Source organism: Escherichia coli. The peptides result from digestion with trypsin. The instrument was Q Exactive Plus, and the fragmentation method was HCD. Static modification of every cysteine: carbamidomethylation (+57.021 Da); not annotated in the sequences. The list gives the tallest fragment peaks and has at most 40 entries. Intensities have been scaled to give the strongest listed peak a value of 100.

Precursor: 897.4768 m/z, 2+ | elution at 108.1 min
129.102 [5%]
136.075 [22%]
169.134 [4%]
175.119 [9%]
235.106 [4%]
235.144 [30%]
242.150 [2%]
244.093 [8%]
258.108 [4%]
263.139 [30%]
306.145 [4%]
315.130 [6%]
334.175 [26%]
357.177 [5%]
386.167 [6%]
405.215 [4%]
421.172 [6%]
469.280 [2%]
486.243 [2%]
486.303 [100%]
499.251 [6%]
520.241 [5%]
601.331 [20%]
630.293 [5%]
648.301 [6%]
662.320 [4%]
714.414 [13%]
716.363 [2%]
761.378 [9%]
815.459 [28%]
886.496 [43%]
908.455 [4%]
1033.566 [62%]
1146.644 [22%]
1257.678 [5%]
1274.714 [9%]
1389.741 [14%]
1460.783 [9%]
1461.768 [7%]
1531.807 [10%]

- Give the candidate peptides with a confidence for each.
  VYAADQLFATLDPTLR (secure, 99%)

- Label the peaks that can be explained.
  486.303 y4, 1033.566 y9, 886.496 y8, 235.144 a2, 263.139 b2, 815.459 y7, 334.175 b3, 1146.644 y10, 136.075 Imm-Y, 601.331 y5, 1389.741 y12, 714.414 y6, 1531.807 y14, 1274.714 y11, 761.378 b7, 1460.783 y13, 175.119 y1, 244.093 DQ internal, 386.167 AADQ internal, 315.130 ADQ internal, 648.301 b6, 421.172 YAAD internal, 520.241 b5, 357.177 DQL internal, 1257.678 y11-NH3, 630.293 b6-H2O, 258.108 AAD internal, 405.215 b4, 306.145 YAA internal, 235.106 YA internal, 908.455 b8, 469.280 y4-NH3, 242.150 QL internal

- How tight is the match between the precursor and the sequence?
  +1.7 ppm, based on a calculated m/z of 897.4753.